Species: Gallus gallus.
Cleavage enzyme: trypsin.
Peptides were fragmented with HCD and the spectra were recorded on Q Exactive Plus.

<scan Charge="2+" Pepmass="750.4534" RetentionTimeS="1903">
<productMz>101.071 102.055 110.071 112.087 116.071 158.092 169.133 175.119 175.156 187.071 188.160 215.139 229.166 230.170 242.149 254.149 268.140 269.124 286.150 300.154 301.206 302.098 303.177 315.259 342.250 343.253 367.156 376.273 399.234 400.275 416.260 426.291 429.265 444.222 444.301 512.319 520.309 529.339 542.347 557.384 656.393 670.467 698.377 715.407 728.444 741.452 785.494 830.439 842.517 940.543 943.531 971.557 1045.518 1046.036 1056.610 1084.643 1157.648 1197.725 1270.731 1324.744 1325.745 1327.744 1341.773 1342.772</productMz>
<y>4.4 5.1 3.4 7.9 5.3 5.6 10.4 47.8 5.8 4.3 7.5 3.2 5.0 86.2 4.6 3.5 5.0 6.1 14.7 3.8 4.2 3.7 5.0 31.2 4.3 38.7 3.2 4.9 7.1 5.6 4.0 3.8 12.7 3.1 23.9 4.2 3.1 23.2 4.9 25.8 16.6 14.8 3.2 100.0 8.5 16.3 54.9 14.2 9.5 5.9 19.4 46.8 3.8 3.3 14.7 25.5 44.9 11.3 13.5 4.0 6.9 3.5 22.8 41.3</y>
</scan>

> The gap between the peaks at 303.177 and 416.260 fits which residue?
A difference of 113.083 is observed; it matches leucine or isoleucine (L/I), residue mass 113.084.

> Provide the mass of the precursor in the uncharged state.
1498.892 Da, which is the difference m/z − 1.00728 multiplied by 2.

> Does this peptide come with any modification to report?
Yes: a TMT 6/10/11-plex tag on the N-terminus.

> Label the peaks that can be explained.
y6+ (715.407) | intact tag (230.170) | b5+ (785.494) | y1+ (175.119) | b7+ (971.557) | y10+ (1157.648) | b1+ (343.253) | a1+ (315.259) | b3+ (557.384) | b8+ (1084.643) | b2+ (444.301) | y4+ (529.339) | prec-H2O++ (741.452) | b4+ (670.467) | y9+ (1056.610) | y2-NH3+ (286.150) | y7+ (830.439) | b9+ (1197.725) | b6+ (842.517) | Imm-R-NH3 (112.087) | y3-NH3+ (399.234) | y1-NH3+ (158.092) | Imm-E (102.055) | y2+ (303.177) | internal LQ (242.149) | Imm-Q (101.071) | internal GE (187.071) | y4-NH3+ (512.319) | y3+ (416.260) | internal GEL (300.154) | b2-H2O+ (426.291) | internal DGE (302.098) | y6-NH3+ (698.377) | internal TL (215.139)

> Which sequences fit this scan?
[+229.1629]-LTLLDGELLQR, 0.99

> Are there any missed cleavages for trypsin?
No missed cleavages.